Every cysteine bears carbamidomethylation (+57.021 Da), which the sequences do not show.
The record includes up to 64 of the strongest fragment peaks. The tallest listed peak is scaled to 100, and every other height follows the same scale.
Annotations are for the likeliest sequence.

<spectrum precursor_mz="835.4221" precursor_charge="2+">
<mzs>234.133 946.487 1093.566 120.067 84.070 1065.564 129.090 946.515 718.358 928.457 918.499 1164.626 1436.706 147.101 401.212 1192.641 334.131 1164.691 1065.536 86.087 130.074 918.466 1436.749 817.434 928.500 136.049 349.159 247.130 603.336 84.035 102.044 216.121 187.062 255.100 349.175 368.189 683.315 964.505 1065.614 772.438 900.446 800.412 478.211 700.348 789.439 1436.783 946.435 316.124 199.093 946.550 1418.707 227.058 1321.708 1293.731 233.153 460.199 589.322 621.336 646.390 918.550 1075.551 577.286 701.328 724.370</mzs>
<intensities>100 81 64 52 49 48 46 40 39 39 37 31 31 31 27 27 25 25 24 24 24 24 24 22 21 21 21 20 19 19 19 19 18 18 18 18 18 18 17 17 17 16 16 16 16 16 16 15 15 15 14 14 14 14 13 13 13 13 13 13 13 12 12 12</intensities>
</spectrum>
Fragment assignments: y3+ +DSK (349.175); y4+ +E (478.211); y5+ +V (577.286); y6+ +F (724.370); b5+ (603.336); b6+ +D (718.358); b7+ +V (817.434); b8+ +E (946.487); b12+ (1436.706); y4-H2O+ (460.199); b3-H2O+ (316.124); b6-H2O+ (700.348); b6-NH3+ (701.328); b7-NH3+ (800.412); b8-H2O+ (928.457); b9-H2O+ (1075.551)
Candidates, best first:
#1 EGFIRDVEFVEDSK	high
Modifications: none | Molecular formula: C74H112N18O26 | Calculated mass: 1668.7995 Da | Precursor error: +18.0 ppm | Intensity explained: 24% | Bonds covered: 8 of 13 | Source protein: Small ribosomal subunit protein uS8 (rpsH, P12879) | Neutral mass: 1668.830 Da | Order not fixed by the main ion series: E1-R5, S13-K14

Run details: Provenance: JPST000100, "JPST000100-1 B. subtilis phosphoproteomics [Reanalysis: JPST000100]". The sample derives from Bacillus subtilis. Sample conditions: extract: phosphopeptide enrichment. The proteins had been digested by trypsin. Run on TripleTOF 5600.